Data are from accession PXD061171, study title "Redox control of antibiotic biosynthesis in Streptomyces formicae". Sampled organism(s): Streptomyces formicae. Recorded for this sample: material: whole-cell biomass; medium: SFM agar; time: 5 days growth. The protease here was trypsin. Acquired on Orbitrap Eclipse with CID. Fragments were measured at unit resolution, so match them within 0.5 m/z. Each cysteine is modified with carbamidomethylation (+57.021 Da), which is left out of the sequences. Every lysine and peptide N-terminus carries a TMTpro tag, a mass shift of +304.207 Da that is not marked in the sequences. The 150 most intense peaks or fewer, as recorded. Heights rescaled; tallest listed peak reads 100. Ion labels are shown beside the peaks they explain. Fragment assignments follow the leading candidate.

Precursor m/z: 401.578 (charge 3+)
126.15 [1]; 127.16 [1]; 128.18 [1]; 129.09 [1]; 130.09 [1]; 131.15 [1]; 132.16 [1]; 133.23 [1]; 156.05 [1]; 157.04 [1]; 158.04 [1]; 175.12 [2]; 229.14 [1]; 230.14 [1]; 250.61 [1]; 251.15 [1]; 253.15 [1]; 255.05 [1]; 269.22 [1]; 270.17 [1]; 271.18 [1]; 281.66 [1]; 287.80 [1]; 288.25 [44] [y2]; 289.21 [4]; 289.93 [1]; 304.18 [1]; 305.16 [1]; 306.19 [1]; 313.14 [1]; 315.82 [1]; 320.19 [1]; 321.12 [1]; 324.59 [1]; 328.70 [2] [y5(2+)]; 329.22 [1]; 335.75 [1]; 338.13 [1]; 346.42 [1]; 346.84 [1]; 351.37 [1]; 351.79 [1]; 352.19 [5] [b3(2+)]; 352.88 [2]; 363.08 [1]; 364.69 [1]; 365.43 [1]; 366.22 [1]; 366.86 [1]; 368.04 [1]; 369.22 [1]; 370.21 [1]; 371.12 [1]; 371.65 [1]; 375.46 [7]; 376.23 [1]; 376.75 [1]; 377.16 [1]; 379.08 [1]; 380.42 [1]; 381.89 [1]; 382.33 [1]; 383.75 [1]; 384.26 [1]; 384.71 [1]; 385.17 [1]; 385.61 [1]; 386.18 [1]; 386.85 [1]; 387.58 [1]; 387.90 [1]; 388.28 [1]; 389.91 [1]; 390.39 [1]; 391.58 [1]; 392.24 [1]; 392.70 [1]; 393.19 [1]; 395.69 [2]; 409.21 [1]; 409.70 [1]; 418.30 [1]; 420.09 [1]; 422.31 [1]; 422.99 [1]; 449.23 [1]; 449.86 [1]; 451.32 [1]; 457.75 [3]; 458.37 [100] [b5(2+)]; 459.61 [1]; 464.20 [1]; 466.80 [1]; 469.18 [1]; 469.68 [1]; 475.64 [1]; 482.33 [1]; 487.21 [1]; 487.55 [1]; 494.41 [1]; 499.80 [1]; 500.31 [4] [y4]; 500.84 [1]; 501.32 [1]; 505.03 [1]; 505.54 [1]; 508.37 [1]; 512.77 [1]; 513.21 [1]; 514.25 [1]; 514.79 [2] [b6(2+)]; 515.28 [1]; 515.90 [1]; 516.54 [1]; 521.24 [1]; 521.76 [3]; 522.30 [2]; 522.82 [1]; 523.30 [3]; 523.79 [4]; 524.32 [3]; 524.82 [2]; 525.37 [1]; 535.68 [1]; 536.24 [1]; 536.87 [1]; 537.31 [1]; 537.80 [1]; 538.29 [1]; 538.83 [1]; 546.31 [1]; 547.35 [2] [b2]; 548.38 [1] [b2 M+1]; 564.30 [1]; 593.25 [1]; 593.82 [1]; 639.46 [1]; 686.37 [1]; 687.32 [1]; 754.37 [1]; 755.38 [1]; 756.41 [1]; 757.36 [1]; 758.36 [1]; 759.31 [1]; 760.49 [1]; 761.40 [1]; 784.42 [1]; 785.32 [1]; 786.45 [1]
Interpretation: LERPDLR
Match confidence: 99%
PTMs: only the fixed ones
Formula: C46[13C]7H92N14[15N]2O15
Bond coverage: 4 of 6
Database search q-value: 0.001
From protein: NADH-quinone oxidoreductase subunit J (KY5_4716, A0A291QE30)
Organism: Streptomyces formicae
Neutral mass: 1201.712 Da
Order taken from the database: L1-E2, P4-D5